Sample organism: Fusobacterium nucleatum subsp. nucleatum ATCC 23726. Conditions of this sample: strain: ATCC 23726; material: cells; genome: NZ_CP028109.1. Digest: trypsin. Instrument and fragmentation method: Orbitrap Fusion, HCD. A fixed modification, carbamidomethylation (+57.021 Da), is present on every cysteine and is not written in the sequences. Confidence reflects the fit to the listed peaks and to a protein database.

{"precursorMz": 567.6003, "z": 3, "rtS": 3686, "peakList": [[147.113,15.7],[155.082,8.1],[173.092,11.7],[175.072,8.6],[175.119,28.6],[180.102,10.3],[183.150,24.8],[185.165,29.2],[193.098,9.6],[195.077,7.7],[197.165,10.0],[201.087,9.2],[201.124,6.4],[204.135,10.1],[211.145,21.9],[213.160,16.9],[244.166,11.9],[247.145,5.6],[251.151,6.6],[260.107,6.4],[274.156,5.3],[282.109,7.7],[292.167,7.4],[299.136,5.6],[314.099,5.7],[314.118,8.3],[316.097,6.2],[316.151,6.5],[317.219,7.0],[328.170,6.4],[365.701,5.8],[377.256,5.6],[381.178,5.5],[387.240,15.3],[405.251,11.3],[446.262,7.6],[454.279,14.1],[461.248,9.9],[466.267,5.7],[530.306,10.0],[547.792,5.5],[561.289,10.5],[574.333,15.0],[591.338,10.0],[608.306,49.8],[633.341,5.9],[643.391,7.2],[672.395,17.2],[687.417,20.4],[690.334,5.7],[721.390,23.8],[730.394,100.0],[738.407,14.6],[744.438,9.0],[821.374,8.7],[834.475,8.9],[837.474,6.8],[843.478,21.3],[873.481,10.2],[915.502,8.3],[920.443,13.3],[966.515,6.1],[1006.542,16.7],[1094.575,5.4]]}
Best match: EAMQM[Oxidation]GAEVFHHLGK
Confidence: very likely
Other possibilities: EAM[Oxidation]QMGAEVFHHLGK (long shot)
Modifications: oxidation on M5
Chemical formula: C73H113N21O22S2
Theoretical neutral mass: 1699.7810 Da
Error: -1.2 ppm
Intensity explained: 15%
Protein's organism: Fusobacterium nucleatum
Residues the ladder does not order: E1-A2, M3-M5, G6-A7
Assigned peaks for the first candidate: 147.113 y1, 738.407 y6, 454.279 y4, 173.092 a2, 204.135 y2, 591.338 y5, 201.087 b2, 314.118 b3-18, 317.219 y3, 837.474 y7, 966.515 y8, 547.792 y10^2, 1094.575 y10
Further peaks fit a co-eluting peptide: IVVMEDGEIK/2 at m/z 566.80, with 213.160 b2, 446.262 y4, 561.289 y5, 690.334 y6, 821.374 y7, 920.443 y8